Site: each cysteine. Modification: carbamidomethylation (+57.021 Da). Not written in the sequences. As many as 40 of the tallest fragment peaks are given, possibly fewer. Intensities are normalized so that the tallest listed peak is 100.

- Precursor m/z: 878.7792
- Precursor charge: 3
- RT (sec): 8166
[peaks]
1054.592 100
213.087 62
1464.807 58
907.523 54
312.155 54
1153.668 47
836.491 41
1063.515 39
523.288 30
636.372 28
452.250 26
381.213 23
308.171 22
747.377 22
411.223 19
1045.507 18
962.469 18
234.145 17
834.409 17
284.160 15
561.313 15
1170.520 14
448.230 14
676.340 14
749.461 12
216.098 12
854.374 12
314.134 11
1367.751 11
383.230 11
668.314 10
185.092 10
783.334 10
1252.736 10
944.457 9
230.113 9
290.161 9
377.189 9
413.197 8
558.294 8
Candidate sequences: not identified

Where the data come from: organism=Rattus norvegicus. Experimental condition: strain: Sprague-Dawley; material: liver; treatment: disulfiram; dose: 100 mg/kg body weight; medium: standard diet; time: 12 weeks. Proteolysis was carried out with trypsin. Mass spectrometer Q Exactive, fragmentation HCD.